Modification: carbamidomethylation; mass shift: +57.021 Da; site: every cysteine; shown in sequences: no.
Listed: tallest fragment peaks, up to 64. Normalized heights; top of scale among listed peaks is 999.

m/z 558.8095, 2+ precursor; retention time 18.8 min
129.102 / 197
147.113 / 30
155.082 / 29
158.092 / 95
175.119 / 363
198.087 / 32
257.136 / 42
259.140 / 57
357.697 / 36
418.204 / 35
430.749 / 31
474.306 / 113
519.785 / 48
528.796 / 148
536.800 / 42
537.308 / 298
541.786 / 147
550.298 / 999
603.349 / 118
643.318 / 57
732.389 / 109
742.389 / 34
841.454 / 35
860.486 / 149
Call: (carb)-GRKEEVVTR - 85%; or none of these - 15%
PTMs: carbamylation on the N-terminus
Calculated monoisotopic mass: 1115.6047 Da
Bonds covered: 7 of 8
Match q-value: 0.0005
Neutral mass: 1115.604 Da
Residues the ladder does not order: G1-R2
Ions assigned: 158.09 y1-NH3, 175.12 y1, 257.14 b2, 259.14 y2-NH3, 357.70 y6-H2O 2+, 430.75 y7 2+, 474.31 y4, 550.30 prec-NH3 2+, 603.35 y5, 643.32 b5, 732.39 y6, 742.39 b6, 841.45 b7, 860.49 y7

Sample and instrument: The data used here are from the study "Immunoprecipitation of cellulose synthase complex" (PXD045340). Sample origin: Arabidopsis thaliana. 10-day-old seedlings homogenised in Co-IP buffer; 5 mg protein incubated with GFP-Trap A beads, washed, on-bead trypsin digestion with DTT reduction and iodoacetamide alkylation; LC-MS/MS on Q Exactive; Proteome Discoverer 2.4 search. Experimental condition: material: seedlings; genotype: expressing LTi6b-GFP; treatment: control bait LTi6b-GFP; time: 10 days old; extract: GFP-Trap immunoprecipitation, on-bead trypsin digest. For digestion, trypsin was used. Instrument: Q Exactive (fragmentation by HCD).